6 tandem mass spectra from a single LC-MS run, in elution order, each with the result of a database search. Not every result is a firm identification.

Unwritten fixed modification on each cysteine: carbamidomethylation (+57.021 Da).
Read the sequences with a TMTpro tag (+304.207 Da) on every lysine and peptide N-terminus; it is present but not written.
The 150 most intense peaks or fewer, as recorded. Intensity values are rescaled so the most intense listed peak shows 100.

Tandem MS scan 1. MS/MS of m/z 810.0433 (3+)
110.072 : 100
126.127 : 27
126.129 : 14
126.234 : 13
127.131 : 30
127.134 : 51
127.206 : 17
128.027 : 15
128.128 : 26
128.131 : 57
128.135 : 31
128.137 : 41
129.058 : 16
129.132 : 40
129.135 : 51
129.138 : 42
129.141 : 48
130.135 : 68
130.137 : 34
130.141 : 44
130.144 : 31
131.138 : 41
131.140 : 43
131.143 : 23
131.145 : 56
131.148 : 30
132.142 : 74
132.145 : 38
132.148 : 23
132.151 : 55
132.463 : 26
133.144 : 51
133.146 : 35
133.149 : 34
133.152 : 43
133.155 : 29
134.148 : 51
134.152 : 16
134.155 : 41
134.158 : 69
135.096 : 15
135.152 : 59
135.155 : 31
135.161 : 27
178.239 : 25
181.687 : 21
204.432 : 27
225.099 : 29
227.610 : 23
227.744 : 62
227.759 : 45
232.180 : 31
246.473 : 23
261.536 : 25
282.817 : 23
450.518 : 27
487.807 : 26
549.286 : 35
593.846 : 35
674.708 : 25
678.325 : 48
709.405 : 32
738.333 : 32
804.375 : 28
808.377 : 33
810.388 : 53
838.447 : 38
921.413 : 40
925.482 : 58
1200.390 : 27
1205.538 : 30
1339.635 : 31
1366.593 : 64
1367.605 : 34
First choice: EDEENTSAADHSEEEK [good]
Protein's organism: Homo sapiens
Order not shown by the fragments: E1-D2, E4-N5, T6-D10, E14-K16
Peak assignments: immonium H at 110.072; reporter at 126.127; reporter at 126.129; reporter at 127.131; reporter at 127.134; reporter at 128.128; reporter at 128.131; reporter at 128.135; reporter at 128.137; reporter at 129.132; reporter at 129.135; reporter at 129.138; reporter at 129.141; reporter at 130.135; reporter at 130.137; reporter at 130.141; reporter at 130.144; reporter at 131.138; reporter at 131.140; reporter at 131.143; reporter at 131.145; reporter at 131.148; reporter at 132.142; reporter at 132.145; reporter at 132.148; reporter at 132.151; reporter at 133.144; reporter at 133.146; reporter at 133.149; reporter at 133.152; reporter at 133.155; reporter at 134.148; reporter at 134.152; reporter at 134.155; reporter at 134.158; reporter at 135.152; reporter at 135.155; reporter at 135.161; internal HS at 225.099; b2 at 549.286; b3 at 678.325; y3 at 709.405; parent-NH3+++ at 804.375; y4 at 838.447; b5 at 921.413; y5 at 925.482; b10 at 1366.593; b10 M+1 at 1367.605

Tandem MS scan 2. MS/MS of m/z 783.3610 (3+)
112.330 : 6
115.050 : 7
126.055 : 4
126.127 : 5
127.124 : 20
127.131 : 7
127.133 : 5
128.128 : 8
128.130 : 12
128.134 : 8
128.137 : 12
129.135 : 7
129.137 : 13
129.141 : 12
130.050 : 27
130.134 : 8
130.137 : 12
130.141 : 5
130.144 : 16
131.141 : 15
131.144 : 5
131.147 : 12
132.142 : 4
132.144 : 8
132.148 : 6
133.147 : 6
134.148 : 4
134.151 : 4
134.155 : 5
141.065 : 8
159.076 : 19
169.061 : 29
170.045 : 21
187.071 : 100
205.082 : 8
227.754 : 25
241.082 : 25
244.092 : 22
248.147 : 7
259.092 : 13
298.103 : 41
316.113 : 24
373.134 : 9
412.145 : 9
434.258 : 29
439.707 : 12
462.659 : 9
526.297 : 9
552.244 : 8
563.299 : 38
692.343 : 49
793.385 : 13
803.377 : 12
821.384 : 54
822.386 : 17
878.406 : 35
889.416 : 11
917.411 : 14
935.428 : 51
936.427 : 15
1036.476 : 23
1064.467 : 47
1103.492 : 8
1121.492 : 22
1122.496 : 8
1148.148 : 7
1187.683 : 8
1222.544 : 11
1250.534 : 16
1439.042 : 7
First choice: no confident match

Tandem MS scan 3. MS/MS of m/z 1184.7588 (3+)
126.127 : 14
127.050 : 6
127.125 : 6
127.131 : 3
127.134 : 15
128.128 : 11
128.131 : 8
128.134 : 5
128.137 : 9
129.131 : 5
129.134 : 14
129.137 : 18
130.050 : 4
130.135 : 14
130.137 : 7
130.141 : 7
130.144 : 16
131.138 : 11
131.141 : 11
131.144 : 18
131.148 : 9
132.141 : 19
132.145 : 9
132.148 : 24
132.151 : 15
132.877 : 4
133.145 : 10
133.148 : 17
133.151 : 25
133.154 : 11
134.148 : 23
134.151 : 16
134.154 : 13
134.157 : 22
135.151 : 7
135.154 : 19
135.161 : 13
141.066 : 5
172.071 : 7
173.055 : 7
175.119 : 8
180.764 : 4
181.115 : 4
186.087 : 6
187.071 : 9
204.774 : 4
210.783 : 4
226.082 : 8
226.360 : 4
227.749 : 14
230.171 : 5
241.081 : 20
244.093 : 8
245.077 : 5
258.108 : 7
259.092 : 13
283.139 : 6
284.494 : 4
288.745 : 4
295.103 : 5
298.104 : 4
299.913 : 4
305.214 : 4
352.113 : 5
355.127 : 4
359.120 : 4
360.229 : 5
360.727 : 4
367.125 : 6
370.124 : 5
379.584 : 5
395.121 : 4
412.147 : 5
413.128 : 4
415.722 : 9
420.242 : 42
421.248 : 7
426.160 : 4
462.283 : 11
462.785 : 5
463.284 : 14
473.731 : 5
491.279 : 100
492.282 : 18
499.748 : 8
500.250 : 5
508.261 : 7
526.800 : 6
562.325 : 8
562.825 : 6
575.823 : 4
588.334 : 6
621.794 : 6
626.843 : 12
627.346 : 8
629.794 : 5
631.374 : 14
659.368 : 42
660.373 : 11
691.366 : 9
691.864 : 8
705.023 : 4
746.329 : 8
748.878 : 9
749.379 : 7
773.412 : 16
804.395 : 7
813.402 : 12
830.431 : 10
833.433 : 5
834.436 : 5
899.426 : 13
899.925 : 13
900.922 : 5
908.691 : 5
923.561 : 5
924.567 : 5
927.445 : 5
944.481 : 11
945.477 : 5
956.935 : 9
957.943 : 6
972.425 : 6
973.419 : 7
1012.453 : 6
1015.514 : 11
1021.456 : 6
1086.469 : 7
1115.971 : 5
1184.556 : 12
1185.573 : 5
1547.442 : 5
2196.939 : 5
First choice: no confident match

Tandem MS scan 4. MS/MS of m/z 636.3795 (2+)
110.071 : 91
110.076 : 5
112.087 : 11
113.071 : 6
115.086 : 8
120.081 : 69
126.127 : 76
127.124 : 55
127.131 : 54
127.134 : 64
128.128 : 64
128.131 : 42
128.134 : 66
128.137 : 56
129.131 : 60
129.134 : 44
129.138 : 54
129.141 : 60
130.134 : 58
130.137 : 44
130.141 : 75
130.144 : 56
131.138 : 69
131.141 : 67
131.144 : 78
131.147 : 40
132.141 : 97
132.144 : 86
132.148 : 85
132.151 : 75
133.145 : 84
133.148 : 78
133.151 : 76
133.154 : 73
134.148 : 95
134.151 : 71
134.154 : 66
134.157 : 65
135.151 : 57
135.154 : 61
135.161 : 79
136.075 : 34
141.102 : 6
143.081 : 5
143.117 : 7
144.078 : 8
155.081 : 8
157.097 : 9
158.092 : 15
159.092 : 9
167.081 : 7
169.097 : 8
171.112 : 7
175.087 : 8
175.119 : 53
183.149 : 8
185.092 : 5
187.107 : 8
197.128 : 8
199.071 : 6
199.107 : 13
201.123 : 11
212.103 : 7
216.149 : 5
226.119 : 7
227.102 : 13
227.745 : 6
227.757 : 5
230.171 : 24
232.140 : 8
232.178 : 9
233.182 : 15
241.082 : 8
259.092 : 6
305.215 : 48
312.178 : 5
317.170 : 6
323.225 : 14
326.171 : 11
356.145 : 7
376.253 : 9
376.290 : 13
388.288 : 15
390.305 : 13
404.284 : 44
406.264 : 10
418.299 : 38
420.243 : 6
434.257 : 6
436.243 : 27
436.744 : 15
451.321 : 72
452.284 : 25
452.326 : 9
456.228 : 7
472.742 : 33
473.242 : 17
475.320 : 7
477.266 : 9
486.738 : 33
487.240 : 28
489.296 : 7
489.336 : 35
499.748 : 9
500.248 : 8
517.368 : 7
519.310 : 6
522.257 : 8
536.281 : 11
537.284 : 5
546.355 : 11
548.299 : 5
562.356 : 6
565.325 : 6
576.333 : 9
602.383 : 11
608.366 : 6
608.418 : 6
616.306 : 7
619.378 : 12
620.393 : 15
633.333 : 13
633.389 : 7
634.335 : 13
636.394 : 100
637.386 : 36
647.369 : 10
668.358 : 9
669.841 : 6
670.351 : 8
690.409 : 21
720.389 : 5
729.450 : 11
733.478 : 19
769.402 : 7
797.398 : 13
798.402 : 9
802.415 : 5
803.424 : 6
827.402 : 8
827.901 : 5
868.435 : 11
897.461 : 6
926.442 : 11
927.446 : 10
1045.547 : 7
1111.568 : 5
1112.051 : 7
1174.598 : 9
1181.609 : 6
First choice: unassigned

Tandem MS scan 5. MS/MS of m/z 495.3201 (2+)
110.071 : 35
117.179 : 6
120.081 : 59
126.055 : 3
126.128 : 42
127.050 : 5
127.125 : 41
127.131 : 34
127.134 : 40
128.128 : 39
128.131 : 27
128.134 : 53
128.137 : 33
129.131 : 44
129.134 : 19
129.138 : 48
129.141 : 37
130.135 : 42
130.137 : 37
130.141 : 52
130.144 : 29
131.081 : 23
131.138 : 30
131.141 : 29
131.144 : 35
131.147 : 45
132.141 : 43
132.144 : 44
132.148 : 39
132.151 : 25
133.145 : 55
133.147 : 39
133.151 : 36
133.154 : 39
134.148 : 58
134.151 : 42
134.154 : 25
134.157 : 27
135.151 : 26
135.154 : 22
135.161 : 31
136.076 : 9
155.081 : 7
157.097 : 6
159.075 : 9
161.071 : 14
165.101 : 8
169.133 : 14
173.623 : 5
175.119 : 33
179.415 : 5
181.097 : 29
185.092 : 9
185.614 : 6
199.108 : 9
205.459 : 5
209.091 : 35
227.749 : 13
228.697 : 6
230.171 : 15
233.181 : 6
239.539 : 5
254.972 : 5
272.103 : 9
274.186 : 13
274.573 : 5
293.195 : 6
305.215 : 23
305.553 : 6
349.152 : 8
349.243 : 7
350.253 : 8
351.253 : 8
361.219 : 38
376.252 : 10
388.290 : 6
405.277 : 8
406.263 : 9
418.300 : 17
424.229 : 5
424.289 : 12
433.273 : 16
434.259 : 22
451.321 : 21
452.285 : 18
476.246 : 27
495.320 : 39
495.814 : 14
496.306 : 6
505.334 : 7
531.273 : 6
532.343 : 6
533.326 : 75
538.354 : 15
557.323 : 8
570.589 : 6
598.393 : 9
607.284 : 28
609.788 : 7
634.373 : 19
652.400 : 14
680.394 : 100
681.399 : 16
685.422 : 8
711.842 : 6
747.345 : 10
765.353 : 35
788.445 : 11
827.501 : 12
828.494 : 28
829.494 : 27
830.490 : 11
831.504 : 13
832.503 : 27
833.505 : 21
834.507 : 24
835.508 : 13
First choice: none found

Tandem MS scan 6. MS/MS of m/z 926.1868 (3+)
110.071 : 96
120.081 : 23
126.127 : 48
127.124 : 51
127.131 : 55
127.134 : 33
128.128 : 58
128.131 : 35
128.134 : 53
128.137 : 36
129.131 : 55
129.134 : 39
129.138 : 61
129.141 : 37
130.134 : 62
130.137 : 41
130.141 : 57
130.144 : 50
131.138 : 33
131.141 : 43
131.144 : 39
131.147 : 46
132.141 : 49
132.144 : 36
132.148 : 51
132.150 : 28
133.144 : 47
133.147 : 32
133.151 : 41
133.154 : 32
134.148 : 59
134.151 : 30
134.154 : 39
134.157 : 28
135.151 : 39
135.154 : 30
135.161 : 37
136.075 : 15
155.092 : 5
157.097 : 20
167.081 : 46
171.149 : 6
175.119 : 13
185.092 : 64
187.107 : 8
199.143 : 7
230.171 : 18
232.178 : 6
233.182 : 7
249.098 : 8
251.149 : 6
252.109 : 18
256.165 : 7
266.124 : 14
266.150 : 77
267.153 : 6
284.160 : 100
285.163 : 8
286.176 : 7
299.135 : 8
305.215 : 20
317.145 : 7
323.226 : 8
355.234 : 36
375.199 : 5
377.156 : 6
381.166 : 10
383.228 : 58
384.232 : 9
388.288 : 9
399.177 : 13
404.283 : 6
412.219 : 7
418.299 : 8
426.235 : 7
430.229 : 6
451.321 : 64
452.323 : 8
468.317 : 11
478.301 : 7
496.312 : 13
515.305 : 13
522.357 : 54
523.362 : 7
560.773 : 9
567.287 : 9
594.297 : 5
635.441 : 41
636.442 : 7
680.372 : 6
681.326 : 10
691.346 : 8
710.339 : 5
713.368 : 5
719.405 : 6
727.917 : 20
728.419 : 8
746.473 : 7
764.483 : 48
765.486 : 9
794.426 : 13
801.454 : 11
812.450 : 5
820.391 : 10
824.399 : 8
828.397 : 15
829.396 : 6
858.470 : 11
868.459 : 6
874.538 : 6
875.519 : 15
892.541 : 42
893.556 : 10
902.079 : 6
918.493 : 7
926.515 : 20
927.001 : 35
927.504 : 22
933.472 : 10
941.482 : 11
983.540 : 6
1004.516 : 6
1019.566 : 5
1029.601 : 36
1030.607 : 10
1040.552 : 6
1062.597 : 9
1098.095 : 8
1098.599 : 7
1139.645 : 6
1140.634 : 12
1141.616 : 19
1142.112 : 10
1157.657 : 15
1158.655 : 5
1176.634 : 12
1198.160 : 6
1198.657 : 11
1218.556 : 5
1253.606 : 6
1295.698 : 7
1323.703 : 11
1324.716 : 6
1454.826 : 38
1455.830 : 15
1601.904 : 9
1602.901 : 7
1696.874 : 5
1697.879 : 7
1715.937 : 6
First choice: unassigned

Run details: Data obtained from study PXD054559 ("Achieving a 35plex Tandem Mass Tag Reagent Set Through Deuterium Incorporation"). The analysed material came from Homo sapiens. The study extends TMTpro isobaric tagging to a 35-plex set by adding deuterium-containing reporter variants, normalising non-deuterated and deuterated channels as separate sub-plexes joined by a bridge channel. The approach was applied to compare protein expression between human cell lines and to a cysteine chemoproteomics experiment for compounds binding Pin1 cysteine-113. Experimental condition: material: cells. The proteins had been digested by trypsin. Peptides were fragmented with HCD.